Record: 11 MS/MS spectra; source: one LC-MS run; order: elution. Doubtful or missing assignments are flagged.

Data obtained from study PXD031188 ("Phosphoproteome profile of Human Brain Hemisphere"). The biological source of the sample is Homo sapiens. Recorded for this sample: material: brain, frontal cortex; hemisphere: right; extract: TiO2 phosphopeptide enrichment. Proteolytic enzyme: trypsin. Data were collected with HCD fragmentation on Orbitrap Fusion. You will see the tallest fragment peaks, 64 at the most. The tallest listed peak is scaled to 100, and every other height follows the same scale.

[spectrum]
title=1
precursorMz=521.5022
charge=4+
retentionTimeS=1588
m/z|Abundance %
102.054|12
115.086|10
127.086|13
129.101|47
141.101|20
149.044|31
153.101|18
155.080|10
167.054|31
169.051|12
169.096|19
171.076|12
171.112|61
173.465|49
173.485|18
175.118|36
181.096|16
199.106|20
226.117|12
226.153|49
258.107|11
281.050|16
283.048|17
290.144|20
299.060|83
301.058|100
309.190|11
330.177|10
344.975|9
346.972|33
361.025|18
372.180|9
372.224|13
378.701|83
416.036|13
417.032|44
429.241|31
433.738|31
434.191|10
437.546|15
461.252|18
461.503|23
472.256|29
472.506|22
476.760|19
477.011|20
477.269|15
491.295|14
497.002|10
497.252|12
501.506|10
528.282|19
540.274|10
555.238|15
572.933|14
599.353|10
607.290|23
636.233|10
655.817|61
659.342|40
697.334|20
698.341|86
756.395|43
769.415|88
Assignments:
102.05	imm E
171.11	a2
175.12	y1
181.10	b2-H2O
199.11	b2
290.14	y2
330.18	y6²⁺
378.70	y7²⁺
437.55	y13³⁺
491.30	internal-PPAPK
497.00	p-H3PO4⁴⁺
497.25	p-H3PO4⁴⁺ 13C
555.24	internal-PPSSGE
572.93	y16³⁺
607.29	y12²⁺
655.82	y13²⁺
659.34	y6
697.33	y14-H3PO4²⁺
756.40	y7
Matches:
  TPPAPKT(+79.97)PPSSGEPPKSGDR	0.95
Chemical formula: C86H140N25O33P
Precursor neutral mass: 2081.980 Da

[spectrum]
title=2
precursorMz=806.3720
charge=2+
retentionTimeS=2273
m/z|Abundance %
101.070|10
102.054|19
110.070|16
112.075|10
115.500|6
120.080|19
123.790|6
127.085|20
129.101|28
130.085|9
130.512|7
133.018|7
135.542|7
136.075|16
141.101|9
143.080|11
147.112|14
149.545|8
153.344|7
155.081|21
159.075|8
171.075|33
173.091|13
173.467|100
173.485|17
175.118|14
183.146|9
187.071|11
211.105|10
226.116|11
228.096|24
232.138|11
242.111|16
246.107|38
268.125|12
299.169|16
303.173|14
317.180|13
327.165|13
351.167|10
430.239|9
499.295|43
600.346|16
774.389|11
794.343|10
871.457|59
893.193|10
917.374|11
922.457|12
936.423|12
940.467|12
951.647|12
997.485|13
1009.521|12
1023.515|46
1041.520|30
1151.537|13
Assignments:
101.07	imm Q
159.08	b2
175.12	y1
228.10	b3-H2O
232.14	y2
246.11	b3
303.17	y3
327.17	b4-H2O
499.30	y5
600.35	y6
871.46	y9
1041.52	y11-H3PO4
Matches:
  TGSVQTS(+79.97)PSSTPVAGR	0.95
Chemical formula: C62H107N20O28P
Precursor neutral mass: 1610.729 Da

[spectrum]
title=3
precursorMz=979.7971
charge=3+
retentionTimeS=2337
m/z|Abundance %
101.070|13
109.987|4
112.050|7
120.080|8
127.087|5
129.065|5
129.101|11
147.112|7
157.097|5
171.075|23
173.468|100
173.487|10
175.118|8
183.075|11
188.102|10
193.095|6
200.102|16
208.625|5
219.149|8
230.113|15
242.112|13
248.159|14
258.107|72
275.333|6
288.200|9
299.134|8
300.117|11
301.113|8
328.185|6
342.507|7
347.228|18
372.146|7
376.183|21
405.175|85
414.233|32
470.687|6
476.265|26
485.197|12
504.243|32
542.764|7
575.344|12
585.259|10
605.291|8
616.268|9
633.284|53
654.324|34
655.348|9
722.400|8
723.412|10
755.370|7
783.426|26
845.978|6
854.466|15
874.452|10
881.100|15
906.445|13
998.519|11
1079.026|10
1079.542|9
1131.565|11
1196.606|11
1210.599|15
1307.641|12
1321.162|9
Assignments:
101.07	imm Q
175.12	y1
183.08	b2-NH3
200.10	b2
288.20	y2
654.32	y13²⁺
854.47	y8
998.52	y10
1079.03	y21²⁺
1210.60	y12
1307.64	y13
Matches:
  AQPSDNAPAKGNKS(+79.97)PSPPDGSPAATPEIR	0.50
  AQPSDNAPAKGNKSPS(+79.97)PPDGSPAATPEIR	0.40
  other	0.10
Localization is not certain.
Precursor neutral mass: 2936.369 Da

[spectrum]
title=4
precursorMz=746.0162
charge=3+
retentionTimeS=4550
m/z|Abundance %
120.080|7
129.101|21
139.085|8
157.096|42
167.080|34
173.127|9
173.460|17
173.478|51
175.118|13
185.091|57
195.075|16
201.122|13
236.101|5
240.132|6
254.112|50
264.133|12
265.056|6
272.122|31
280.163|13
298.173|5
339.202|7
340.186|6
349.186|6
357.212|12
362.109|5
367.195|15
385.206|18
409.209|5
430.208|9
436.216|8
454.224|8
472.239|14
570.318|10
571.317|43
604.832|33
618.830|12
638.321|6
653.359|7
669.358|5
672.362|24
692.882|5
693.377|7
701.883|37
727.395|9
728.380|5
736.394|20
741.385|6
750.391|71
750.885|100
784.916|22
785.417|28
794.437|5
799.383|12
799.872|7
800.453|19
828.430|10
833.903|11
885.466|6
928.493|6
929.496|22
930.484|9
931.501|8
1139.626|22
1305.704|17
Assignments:
157.10	a2
167.08	b2-H2O
173.13	internal-SL-CO
175.12	y1
185.09	b2
201.12	internal-SL
254.11	b3-H2O
265.06	internal-PS(+79.97)
272.12	b3
280.16	internal-PSL-H2O
298.17	internal-PSL
340.19	internal-PLE
357.21	a4
362.11	internal-PS(+79.97)P
367.20	b4-H2O
385.21	b4
454.22	b5-H2O
472.24	b5
570.32	y10²⁺
571.32	y5
604.83	y11-H3PO4²⁺
638.32	b7-H3PO4
653.36	y12-H3PO4²⁺
672.36	y6
701.88	y13-H3PO4²⁺
800.45	y7
833.90	y15-H3PO4²⁺
929.50	y8
1139.63	y10
1305.70	y12-H3PO4
Matches:
  SPSLSPS(+79.97)PPS(+79.97)PLEKTPLGER	0.95
Chemical formula: C91H152N24O37P2
Precursor neutral mass: 2235.027 Da

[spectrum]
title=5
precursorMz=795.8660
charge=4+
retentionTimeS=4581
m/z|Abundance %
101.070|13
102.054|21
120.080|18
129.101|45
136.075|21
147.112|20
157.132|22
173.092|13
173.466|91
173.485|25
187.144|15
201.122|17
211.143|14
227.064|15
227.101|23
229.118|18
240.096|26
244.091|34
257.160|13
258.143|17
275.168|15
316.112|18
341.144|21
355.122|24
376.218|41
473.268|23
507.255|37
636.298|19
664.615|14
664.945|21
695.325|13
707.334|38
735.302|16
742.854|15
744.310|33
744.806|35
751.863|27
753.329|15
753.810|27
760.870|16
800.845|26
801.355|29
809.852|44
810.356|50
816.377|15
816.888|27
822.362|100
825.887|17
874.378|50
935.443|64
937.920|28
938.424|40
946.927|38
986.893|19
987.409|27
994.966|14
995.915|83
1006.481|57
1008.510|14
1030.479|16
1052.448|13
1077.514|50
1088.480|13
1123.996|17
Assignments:
101.07	imm Q
102.05	imm E
129.10	b2²⁺
147.11	y1
201.12	internal-DL-CO
227.10	internal-EP
229.12	internal-DL
244.09	internal-QD
257.16	y2-H2O
258.14	y2-NH3
275.17	y2
316.11	internal-DAE
376.22	y3
473.27	b4
507.26	y4
636.30	y5
707.33	y6
744.31	b14-H2O²⁺
744.81	b14-NH3²⁺
760.87	b15-H3PO4²⁺
800.85	b15-H2O²⁺
809.85	b15²⁺
810.36	b15²⁺ 13C
822.36	y7
874.38	b16²⁺
935.44	y8
946.93	b18-H3PO4²⁺
987.41	b18-NH3²⁺
995.92	b18²⁺
1006.48	y9
1052.45	b19²⁺
1077.51	y10
Matches:
  KKSEPSS(+79.97)PDHGSSTIEQDLAALDAEMTQK	0.60
  KKSEPS(+79.97)SPDHGSSTIEQDLAALDAEMTQK	0.20
  KKSEPSSPDHGS(+79.97)STIEQDLAALDAEMTQK	0.10
  KKSEPSSPDHGSS(+79.97)TIEQDLAALDAEMTQK	0.10
Localization is not certain.
Precursor neutral mass: 3179.435 Da

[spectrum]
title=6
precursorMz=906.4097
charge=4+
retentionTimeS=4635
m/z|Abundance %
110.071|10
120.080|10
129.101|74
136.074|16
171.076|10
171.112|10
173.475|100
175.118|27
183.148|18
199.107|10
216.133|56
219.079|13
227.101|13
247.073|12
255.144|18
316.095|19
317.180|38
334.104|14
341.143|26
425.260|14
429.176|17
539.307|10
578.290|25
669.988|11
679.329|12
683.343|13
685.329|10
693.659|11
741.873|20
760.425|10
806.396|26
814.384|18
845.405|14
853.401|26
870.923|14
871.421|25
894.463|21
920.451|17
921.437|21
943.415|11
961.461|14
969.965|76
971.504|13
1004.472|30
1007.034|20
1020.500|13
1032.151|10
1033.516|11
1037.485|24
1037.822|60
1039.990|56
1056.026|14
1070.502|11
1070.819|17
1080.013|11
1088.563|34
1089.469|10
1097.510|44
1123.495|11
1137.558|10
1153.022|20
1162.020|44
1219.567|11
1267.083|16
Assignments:
110.07	imm H
175.12	y1
199.11	b2-NH3
216.13	b2
317.18	b3
425.26	y3
683.34	y5
685.33	y11²⁺
741.87	y12²⁺
806.40	y13²⁺
814.38	y6
870.92	y14²⁺
871.42	y14²⁺ 13C
894.46	b9-H3PO4
921.44	y15²⁺
961.46	y16-NH3²⁺
969.97	y16²⁺
1004.47	y17-H3PO4²⁺
1039.99	y18-H3PO4²⁺
1097.51	y19-H3PO4²⁺
1162.02	y20-H3PO4²⁺
Matches:
  SKTPPSNLS(+79.97)PIEDAS(+79.97)PTEELRQAAEMEELHR	0.65
  SKTPPS(+79.97)NLSPIEDAS(+79.97)PTEELRQAAEMEELHR	0.30
Localization is not certain.
Precursor neutral mass: 3621.610 Da

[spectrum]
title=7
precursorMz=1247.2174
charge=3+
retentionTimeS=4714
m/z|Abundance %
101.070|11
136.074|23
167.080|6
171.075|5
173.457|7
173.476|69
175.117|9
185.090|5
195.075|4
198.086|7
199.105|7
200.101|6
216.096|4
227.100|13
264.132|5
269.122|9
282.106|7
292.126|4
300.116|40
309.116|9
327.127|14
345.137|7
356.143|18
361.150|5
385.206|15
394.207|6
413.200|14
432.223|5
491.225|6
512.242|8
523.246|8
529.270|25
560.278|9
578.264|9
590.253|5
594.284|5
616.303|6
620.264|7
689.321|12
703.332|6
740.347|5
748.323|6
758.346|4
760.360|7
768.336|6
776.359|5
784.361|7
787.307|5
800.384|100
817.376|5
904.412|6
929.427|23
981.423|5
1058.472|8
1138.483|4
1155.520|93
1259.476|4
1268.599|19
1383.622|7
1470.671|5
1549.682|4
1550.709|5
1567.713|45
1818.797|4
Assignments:
101.07	imm Q
136.07	imm Y
167.08	internal-PS-H2O
175.12	y1
185.09	internal-PS
198.09	internal-SQ-H2O
199.11	internal-PE-CO
200.10	internal-AQ
216.10	internal-SQ
227.10	internal-PE
282.11	internal-PSD-H2O
292.13	internal-AGY
300.12	internal-PSD
327.13	b3-H2O
345.14	b3
356.14	internal-PEE
394.21	internal-PPAQ
413.20	internal-PSDL
432.22	y3
512.24	y4-NH3
523.25	internal-PPAQE
529.27	y4
578.26	y10²⁺
594.28	internal-PPAQEA
616.30	y5
703.33	y6
776.36	b8-H3PO4
784.36	y14²⁺
800.38	y7
904.41	b9-H3PO4
929.43	y8
1058.47	y9
1138.48	y10-NH3
1155.52	y10
1259.48	b12
1268.60	y11
1383.62	y12
1470.67	y13
1549.68	y14-H2O
1550.71	y14-NH3
1567.71	y14
Matches:
  ESQPS(+79.97)PPAQEAGYSTLAQSYPSDLPEEPSSPQER	0.80
  other	0.20
Precursor neutral mass: 3738.630 Da

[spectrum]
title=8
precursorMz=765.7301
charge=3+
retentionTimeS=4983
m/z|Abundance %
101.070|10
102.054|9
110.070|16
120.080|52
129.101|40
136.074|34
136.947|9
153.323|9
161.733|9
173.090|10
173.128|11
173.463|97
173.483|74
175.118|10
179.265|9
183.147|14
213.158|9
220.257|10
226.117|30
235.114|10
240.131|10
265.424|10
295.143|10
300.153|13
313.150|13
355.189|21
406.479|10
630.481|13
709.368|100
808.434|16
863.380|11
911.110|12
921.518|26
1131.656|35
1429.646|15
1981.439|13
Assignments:
101.07	imm Q
102.05	imm E
110.07	imm H
175.12	y1
226.12	b3-H2O
355.19	y6²⁺
709.37	y6
808.43	y7
921.52	y8
1131.66	y10
Matches:
  GSVIS(+79.97)PTELEAPILVPHTAQR	0.70
  GS(+79.97)VISPTELEAPILVPHTAQR	0.10
  GSVISPT(+79.97)ELEAPILVPHTAQR	0.05
Localization is not certain.
Precursor neutral mass: 2294.168 Da

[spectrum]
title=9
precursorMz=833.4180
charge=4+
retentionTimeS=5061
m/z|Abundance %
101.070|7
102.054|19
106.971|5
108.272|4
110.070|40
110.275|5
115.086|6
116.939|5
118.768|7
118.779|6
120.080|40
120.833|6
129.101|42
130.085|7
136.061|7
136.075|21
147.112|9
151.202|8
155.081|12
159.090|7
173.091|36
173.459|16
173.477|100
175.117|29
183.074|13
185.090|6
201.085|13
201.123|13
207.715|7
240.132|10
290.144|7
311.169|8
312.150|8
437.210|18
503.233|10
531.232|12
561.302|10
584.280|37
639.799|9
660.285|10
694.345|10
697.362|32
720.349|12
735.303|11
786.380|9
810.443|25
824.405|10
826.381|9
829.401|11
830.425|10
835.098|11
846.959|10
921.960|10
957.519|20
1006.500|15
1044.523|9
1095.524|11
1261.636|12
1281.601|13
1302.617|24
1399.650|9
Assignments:
101.07	imm Q
102.05	a1
110.07	imm H
120.08	imm F
173.09	a2
175.12	y1
183.07	b2-H2O
201.09	b2
290.14	y2
437.21	y3
584.28	y4
697.36	y5
720.35	y11²⁺
810.44	y6
824.41	b14-H2O²⁺
957.52	y7
1006.50	b17-NH3²⁺
1281.60	b11
1302.62	y10
Matches:
  EAPPRELTEEEKQQILHSEEFLIFFDR	0.90
Chemical formula: C150H228N38O48
Precursor neutral mass: 3329.643 Da

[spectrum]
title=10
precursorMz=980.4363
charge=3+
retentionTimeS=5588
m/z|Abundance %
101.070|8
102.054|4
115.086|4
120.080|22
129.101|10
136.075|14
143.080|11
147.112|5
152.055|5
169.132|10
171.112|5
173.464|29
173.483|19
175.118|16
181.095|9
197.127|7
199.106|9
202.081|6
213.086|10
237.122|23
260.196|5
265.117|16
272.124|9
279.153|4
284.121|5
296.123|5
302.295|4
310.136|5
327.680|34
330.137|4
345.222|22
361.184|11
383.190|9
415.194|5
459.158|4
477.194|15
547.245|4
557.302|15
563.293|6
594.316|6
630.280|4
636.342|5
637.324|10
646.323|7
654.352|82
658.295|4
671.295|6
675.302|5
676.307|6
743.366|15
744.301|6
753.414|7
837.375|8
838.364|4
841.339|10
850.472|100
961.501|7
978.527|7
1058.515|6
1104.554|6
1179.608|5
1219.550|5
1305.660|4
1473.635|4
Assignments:
101.07	imm Q
102.05	imm E
120.08	imm F
136.08	imm Y
169.13	internal-PV-CO
171.11	internal-GL
175.12	y1
181.10	internal-PT-H2O
197.13	internal-PV
199.11	internal-PT
202.08	internal-SN
213.09	internal-DP
237.12	a2
265.12	b2
279.15	y5²⁺
284.12	internal-PDA
310.14	internal-PPD
327.68	y6²⁺
330.14	internal-SNQ
345.22	y3
383.19	internal-PGLD
459.16	internal-PPPS(+79.97)
477.19	b4-H3PO4
547.25	internal-PTFSN
557.30	y5
636.34	y6-H2O
637.32	y6-NH3
654.35	y6
671.30	b6-H3PO4
675.30	internal-PTFSNQ
753.41	y7
850.47	y8
961.50	y9-NH3
978.53	y9
1179.61	y11
Matches:
  TYET(+79.97)PPPS(+79.97)PGLDPTFSNQPVPPDAVR	0.60
  TYET(+79.97)PPPSPGLDPT(+79.97)FSNQPVPPDAVR	0.15
  TYETPPPS(+79.97)PGLDPT(+79.97)FSNQPVPPDAVR	0.05
  other	0.20
Localization is not certain.
Precursor neutral mass: 2938.287 Da

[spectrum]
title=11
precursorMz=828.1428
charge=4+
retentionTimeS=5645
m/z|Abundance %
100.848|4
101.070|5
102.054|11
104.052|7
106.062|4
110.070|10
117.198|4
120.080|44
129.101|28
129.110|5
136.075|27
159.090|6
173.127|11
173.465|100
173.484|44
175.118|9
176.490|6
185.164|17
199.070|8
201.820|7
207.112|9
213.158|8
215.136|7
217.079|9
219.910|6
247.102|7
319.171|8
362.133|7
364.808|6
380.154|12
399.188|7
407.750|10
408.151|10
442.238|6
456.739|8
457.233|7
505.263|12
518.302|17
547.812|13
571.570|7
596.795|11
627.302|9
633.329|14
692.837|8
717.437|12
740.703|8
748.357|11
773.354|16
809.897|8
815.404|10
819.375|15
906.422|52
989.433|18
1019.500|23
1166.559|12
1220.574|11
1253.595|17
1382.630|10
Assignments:
102.05	imm E
120.08	imm F
136.08	imm Y
175.12	y1
185.16	a2
199.07	internal-SE-H2O
213.16	b2
217.08	internal-SE
319.17	y3
380.15	b3
456.74	b8-H3PO4²⁺
505.26	b9-H3PO4²⁺
518.30	y5
627.30	y12²⁺
633.33	y6
748.36	y7
773.35	y14²⁺
815.40	b7-H3PO4
819.38	y8
906.42	y9
1019.50	y10
1166.56	y11
1220.57	b10
1253.60	y12
1382.63	y13
Matches:
  VLS(+79.97)PLRS(+79.97)PPLIGSESAYESFLSADDKASGR	0.98
Chemical formula: C138H223N37O53P2
Precursor neutral mass: 3308.542 Da